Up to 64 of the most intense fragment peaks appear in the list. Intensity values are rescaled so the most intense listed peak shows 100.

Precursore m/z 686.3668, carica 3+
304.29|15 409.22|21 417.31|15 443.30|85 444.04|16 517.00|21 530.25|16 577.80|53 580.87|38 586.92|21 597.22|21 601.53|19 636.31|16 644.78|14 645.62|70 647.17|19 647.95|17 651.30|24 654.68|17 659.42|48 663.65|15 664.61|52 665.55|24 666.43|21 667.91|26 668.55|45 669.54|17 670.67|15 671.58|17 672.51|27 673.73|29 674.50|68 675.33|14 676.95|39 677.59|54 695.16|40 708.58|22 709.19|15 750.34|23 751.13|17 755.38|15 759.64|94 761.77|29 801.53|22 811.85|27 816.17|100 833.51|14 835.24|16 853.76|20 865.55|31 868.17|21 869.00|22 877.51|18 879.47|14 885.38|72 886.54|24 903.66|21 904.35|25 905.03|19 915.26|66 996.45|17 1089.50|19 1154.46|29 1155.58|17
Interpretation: EVVVLEVEKM[Oxidation]PEEILER (99%)
Modified residues: oxidation on M10
Chemical formula: C90H153N21O31S
Monoisotopic mass: 2056.0762 Da
Share of listed intensity explained: 47%
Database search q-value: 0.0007
Measured neutral mass: 2056.079 Da
Assigned peaks:
304.29|15(y2) 409.22|21(b4-H2O) 417.31|15(y3) 443.30|85(y7^2) 444.04|16(unknown) 517.00|21(y8^2) 530.25|16(y4) 577.80|53(b10-H2O^2 or y14^3) 580.87|38(y9^2) 586.92|21(b10^2) 597.22|21(unknown) 601.53|19(unknown) 636.31|16(unknown) 644.78|14(unknown) 645.62|70(y10^2) 647.17|19(unknown) 647.95|17(unknown) 651.30|24(b6-H2O) 654.68|17(unknown) 659.42|48(y5) 663.65|15(unknown) 664.61|52(unknown) 665.55|24(unknown) 666.43|21(unknown) 667.91|26(unknown) 668.55|45(unknown) 669.54|17(unknown) 670.67|15(unknown) 671.58|17(unknown) 672.51|27(unknown) 673.73|29(unknown) 674.50|68(unknown) 675.33|14(unknown) 676.95|39(unknown) 677.59|54(unknown) 695.16|40(y11^2) 708.58|22(unknown) 709.19|15(unknown) 750.34|23(b7-H2O or y12-H2O^2) 751.13|17(unknown) 755.38|15(unknown) 759.64|94(y12^2) 761.77|29(unknown) 801.53|22(unknown) 811.85|27(unknown) 816.17|100(y13^2) 833.51|14(unknown) 835.24|16(unknown) 853.76|20(unknown) 865.55|31(y14^2) 868.17|21(unknown) 869.00|22(unknown) 877.51|18(b15^2) 879.47|14(unknown) 885.38|72(y7) 886.54|24(y7 M+1) 903.66|21(unknown) 904.35|25(unknown) 905.03|19(unknown) 915.26|66(y15^2) 996.45|17(unknown) 1089.50|19(unknown) 1154.46|29(unknown) 1155.58|17(unknown)

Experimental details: Species in the dataset: Bathymodiolus thermophilus and Bathymodiolus azoricus. Experimental condition: material: gill tissue. Enzymatic digestion was performed using trypsin. Fragment tolerance: 0.5 m/z.